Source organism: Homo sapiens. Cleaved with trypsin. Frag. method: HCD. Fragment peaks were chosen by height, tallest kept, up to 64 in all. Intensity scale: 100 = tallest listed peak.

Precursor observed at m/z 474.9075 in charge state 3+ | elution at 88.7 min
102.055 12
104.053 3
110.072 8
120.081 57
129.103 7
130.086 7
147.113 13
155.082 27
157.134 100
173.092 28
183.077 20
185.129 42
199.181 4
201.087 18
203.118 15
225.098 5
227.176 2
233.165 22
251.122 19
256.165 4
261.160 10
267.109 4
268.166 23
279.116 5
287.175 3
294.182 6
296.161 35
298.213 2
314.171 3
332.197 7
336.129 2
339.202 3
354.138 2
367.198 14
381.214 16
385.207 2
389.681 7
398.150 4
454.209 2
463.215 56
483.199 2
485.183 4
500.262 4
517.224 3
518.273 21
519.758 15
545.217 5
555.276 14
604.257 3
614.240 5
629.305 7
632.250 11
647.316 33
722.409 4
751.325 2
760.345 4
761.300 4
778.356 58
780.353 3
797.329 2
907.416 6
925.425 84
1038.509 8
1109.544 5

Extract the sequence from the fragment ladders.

The precursor, m/z 474.9075 with charge state 3+, has neutral mass 1421.701 Da.

For the y series, read from the C-terminus and start from water plus a proton (19.018):
y1 147.113: +128.095 = K
y2 294.182: +147.069 = F
y3 381.214: +87.032 = S
y4 518.273: +137.059 = H
y5 647.316: +129.043 = E
y6 778.356: +131.040 = M
y7 925.425: +147.069 = F
y8 1038.509: +113.084 = L/I
y9 1109.544: +71.035 = A
Whole peptide (MH+) minus the last y ion: 313.16 = a gap that this step does not resolve

b series | from N-terminus | start H+ (1.007):
b2 201.087: +200.080 = possibly A + E
b3 314.171: +113.084 = L/I
b4 385.207: +71.036 = A

Combined: (200.080 Da)LALFMEHSFK. These steps give only the mass of each gap. Any L could be I.

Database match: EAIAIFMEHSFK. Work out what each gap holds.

200.080 = EA (calculated 200.080)
Peptide mass: 1421.701 Da (calculated).

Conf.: very strong, 99%
Annotated peaks:
102.055	a1
104.053	immonium M
110.072	immonium H
120.081	immonium F
129.103	y1-H2O
130.086	y1-NH3
147.113	y1
157.134	int AI-CO
173.092	a2
183.077	b2-H2O
185.129	int AI
201.087	b2
225.098	int HS
233.165	int IF-CO
251.122	int FM-CO
256.165	int AIA
261.160	int IF
267.109	int EH
279.116	int FM
294.182	y2
296.161	b3-H2O
298.213	int IAI
314.171	b3
332.197	int AIF
367.198	b4-H2O
381.214	y3
385.207	b4
389.681	y6^2
398.150	int MEH
454.209	y7-H2O^2
463.215	y7^2
485.183	int MEHS
500.262	y4-H2O
518.273	y4
519.758	y8^2
545.217	int FMEH
555.276	y9^2
629.305	y5-H2O
647.316	y5
760.345	y6-H2O
778.356	y6
907.416	y7-H2O
925.425	y7
1038.509	y8
1109.544	y9